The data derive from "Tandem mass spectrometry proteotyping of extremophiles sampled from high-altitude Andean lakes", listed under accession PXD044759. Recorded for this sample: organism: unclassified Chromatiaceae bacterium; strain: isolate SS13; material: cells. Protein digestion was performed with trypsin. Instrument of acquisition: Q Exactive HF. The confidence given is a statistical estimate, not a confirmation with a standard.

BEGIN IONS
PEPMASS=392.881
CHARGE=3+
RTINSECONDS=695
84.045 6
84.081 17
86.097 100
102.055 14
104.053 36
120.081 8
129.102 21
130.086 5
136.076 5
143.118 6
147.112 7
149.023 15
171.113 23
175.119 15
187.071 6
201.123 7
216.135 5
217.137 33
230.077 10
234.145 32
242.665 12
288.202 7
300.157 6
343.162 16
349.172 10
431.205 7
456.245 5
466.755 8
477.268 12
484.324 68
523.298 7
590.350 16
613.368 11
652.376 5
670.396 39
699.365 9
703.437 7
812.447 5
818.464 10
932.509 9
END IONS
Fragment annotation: {"86.097": "imm L/I", "104.053": "imm M", "217.137": "a2", "234.145": "y2", "129.102": "y1-H2O", "84.081": "imm K-NH3", "343.162": "IND internal", "590.350": "y5", "477.268": "y4", "818.464": "y7", "230.077": "ND internal", "349.172": "y3", "932.509": "y8", "466.755": "y8++", "703.437": "y6", "147.112": "y1", "523.298": "y9++", "130.086": "y1-NH3", "456.245": "INDI internal", "216.135": "y2-H2O"}
Possible identities:
1. MINDIIKDSK (0.75)
2. MINDILKDSK (0.20)
The sequence fits with Ile and with Leu.